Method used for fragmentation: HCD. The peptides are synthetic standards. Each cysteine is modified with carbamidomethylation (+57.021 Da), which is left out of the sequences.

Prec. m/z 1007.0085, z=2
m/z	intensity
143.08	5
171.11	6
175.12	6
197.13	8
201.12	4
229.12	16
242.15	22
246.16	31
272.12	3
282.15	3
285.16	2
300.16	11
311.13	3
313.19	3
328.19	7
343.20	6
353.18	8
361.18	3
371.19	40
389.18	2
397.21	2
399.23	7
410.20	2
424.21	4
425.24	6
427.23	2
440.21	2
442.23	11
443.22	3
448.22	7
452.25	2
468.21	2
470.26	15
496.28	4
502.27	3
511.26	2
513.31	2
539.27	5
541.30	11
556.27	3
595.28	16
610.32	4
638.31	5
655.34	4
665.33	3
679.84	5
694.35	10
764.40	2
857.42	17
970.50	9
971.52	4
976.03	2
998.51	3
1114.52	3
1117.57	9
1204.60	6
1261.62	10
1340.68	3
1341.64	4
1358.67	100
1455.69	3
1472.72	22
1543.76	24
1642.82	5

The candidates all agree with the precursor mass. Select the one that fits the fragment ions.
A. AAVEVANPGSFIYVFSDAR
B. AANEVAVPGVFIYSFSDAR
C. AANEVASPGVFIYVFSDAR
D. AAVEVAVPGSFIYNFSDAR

A: AAVEVANPGSFIYVFSDAR. Totals of matched b and y ions: 22 for A, 12 for B, 11 for C and 13 for D.

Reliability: near certain
Peak identities: 175.12: y1+, 246.16: y2+, 361.18: y3+, 448.22: y4+, 595.28: y5+, 694.35: y6+, 857.42: y7+, 970.50: y8+, 1117.57: y9+, 1204.60: y10+, 1261.62: y11+, 1358.67: y12+, 679.84: y12++, 1472.72: y13+, 1543.76: y14+, 1642.82: y15+, 143.08: b2+, 242.15: b3+, 371.19: b4+, 470.26: b5+, 541.30: b6+, 655.34: b7+, 1341.64: y12-NH3+, 1455.69: y13-NH3+, 353.18: b4-H2O+, 452.25: b5-H2O+, 638.31: b7-NH3+, 171.11: internal AV, 201.12: internal VE-CO, 229.12: internal VE, 282.15: internal AVE-H2O, 285.16: internal VAN, 300.16: internal AVE, 389.18: internal PGSF, 399.23: internal AVEV, 410.20: internal YVF, 502.27: internal PGSFI, 511.26: internal SFIY, 665.33: internal PGSFIY